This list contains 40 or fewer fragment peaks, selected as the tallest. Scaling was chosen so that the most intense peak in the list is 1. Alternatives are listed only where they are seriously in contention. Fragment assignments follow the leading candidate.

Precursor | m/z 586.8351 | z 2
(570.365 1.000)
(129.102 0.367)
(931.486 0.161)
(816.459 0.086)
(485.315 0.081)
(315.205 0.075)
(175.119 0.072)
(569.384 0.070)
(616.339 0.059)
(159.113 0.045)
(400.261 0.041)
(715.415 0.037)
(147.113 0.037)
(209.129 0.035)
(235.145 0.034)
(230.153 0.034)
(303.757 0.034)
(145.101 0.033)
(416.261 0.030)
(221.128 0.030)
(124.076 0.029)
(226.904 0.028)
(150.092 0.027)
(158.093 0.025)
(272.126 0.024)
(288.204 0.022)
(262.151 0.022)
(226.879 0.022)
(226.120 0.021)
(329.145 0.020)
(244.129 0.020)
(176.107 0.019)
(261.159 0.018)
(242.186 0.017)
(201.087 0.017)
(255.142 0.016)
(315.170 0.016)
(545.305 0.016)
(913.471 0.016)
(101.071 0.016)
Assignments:
  175.119 y1 +R
  288.204 y2 +I
  416.261 y3 +Q
  545.305 y4 +E
  616.339 y5 +A
  715.415 y6 +V
  816.459 y7 +T
  931.486 y8 +D
  242.186 b2 +IK
  158.093 y1-17
  913.471 y8-18
  101.071 immonium Q
Best hit: IKDTVAEQIR 99%
Modifications: none; Monoisotopic mass: 1171.6561 Da; Matched intensity: 20%; Bond coverage: 8 of 9; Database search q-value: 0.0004; Source protein: Cuticular protein 66D (Cpr66D, Q9VSN3); Neutral mass: 1171.656 Da; Residues whose order the peaks leave open: I1-K2

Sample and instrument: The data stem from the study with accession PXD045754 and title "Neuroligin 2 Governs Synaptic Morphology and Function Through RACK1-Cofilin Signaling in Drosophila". Sample from Drosophila melanogaster. Recorded for this sample: extract: affinity pull-down. The proteins underwent trypsin digestion. The instrument was Q Exactive, and the fragmentation method was HCD.